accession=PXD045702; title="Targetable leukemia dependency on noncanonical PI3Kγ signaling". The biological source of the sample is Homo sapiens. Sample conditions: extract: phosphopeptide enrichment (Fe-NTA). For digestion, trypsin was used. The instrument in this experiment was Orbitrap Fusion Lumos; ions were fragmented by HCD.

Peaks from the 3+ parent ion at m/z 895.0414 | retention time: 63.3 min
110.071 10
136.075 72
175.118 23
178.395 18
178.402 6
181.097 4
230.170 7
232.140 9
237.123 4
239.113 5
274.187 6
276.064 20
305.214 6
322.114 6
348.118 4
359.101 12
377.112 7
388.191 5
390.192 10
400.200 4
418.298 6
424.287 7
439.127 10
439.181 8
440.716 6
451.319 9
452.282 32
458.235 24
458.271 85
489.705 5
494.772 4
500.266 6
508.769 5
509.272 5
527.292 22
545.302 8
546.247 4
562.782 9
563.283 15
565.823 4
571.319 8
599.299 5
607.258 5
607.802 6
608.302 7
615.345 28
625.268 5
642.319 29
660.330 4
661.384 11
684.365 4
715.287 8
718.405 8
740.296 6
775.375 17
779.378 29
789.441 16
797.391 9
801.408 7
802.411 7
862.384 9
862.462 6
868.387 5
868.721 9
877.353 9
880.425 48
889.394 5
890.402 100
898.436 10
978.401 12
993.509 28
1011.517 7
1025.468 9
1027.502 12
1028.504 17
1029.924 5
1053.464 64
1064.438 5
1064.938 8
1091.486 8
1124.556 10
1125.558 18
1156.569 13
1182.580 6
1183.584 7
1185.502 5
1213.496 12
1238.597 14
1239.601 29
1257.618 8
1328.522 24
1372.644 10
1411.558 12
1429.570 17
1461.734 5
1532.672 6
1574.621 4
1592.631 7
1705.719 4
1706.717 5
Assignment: [TMTpro]-FYC[Carbamidomethyl]DYC[Carbamidomethyl]DTYLTHDS[Phospho]PSVR
Match confidence: 0.99
Elemental formula: C108[13C]7H165N26[15N]2O40PS2
Calculated mass: 2682.1092 Da
Error: -2.6 ppm
Share of listed intensity explained: 68%
Backbone bonds with an ion: 16 of 17
From protein: U1 small nuclear ribonucleoprotein C (SNRPC, P09234)
Observed mass: 2682.102 Da
Labelled peaks:
  890.402 b4
  458.271 y4
  136.075 imm. Y
  1053.464 b5
  880.425 y8-H3PO4
  452.282 b1
  642.319 y6-H3PO4
  779.378 y7-H3PO4
  615.345 b2
  993.509 y9-H3PO4
  1328.522 b7
  175.118 y1
  527.292 y5-H3PO4
  276.064 internal C[Carbamidomethyl]D
  1429.570 b8
  775.375 b3
  1156.569 y10-H3PO4
  359.101 internal C[Carbamidomethyl]DT-H2O
  1213.496 b6
  1411.558 b8-H2O
  978.401 y8
  110.071 imm. H
  390.192 y7-H3PO4++
  1372.644 y12-H3PO4
  439.127 internal YC[Carbamidomethyl]D
  1025.468 a5
  877.353 y7
  862.384 precursor-H3PO4+++
  1257.618 y11-H3PO4
  1091.486 y9
  439.181 y7++
  1064.938 b14-H3PO4++ isotope
  424.287 a1
  377.112 internal C[Carbamidomethyl]DT
  1592.631 b9
  305.214 intact tag
  440.716 y8-H3PO4++
  740.296 y6
  274.187 y2
  1532.672 y13-H3PO4
  1706.717 b10 isotope
  489.705 y8++
  1064.438 b14-H3PO4++
  607.258 y5-H2O
  239.113 internal TH
  1185.502 a6
  1029.924 b13++
  625.268 y5
  546.247 y9++
  1574.621 b9-H2O
  1705.719 b10